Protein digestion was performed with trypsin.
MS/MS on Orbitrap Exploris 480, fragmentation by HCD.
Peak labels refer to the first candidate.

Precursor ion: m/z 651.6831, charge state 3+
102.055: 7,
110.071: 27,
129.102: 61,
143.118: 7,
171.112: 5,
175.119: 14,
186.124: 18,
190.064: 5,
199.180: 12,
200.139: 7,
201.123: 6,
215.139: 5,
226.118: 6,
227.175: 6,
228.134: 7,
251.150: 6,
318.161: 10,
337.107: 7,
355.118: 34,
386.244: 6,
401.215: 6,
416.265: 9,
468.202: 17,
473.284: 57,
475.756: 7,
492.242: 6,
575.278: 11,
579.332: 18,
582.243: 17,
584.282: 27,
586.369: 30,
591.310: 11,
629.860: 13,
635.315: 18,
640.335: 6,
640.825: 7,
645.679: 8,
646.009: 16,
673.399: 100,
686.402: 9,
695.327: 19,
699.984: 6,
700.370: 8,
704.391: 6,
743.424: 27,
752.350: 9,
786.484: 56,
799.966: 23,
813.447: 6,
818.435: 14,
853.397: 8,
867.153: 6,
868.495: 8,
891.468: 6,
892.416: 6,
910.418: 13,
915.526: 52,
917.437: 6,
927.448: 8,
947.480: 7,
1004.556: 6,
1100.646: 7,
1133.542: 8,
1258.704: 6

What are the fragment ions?
175.119: y1, 416.265: y4, 473.284: y5, 586.369: y6, 673.399: y7, 786.484: y8, 915.526: y9, 1100.646: y11, 1258.704: y13, 629.860: y13^2, 686.402: y14^2, 743.424: y15^2, 799.966: y16^2, 868.495: y17^2, 579.332: y17^3, 355.118: b3, 468.202: b4, 582.243: b5, 695.327: b6, 752.350: b7, 853.397: b8, 910.418: b9, 584.282: b11^2, 640.825: b12^2, 337.107: b3-H2O, 892.416: b9-H2O, 575.278: b11-H2O^2, 190.064: a2, 645.679: p-H2O^3, 646.009: p-NH3^3, 186.124: int. GK, 200.139: int. IN-CO, 201.123: int. IS, 228.134: int. IN, 251.150: int. HI, 102.055: E immonium, 110.071: H immonium

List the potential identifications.
NCHINIGTGKEISIGGLAR
Assignment confidence: confident
Looks chimeric with: GLDAENLVESTR/2 at m/z 652.33, with 171.112: b2, 492.242: y4, 591.310: y5, 704.391: y6, 818.435: y7, 947.480: y8, 1133.542: y10